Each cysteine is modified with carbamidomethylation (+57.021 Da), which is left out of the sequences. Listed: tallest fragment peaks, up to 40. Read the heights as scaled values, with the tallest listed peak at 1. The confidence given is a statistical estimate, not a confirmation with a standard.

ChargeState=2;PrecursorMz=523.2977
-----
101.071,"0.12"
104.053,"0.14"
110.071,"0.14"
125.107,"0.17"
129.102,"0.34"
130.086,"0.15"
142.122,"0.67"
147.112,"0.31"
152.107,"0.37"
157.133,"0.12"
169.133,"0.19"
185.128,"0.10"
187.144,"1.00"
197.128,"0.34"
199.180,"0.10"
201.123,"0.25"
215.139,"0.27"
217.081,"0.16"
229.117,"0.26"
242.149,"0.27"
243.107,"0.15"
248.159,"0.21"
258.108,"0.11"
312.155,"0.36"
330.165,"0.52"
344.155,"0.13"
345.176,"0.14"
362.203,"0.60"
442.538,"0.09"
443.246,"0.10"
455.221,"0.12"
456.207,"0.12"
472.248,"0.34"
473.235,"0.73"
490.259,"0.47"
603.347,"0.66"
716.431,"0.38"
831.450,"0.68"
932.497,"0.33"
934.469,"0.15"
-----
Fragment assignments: 101.071 = imm. Q, 129.102 = y1-H2O, 130.086 = y1-NH3, 147.112 = y1, 187.144 = a2, 197.128 = b2-H2O, 201.123 = int DL-CO, 215.139 = b2, 217.081 = int TD, 229.117 = int DL, 242.149 = int IQ, 243.107 = int QN, 248.159 = y2, 312.155 = b3-H2O, 330.165 = b3, 344.155 = int QNT, 345.176 = y3-NH3, 362.203 = y3, 443.246 = b4, 472.248 = y4-H2O, 473.235 = y4-NH3, 490.259 = y4, 603.347 = y5, 716.431 = y6, 831.450 = y7, 932.497 = y8
Potential peptides:
1) LTDLIQNTK (firm)
Molecular formula: C45H80N12O16
Calculated mass: 1044.5815 Da
Precursor error: -0.6 ppm
Intensity explained: 78%
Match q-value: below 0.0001
Protein: Methyl-accepting transducer domain-containing protein (HMPREF9195_01856, A0AA87NRM8)
Residues: 537-545

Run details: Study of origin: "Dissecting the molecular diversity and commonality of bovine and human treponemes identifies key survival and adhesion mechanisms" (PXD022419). For digestion, trypsin was used. Spectra were acquired on Q Exactive.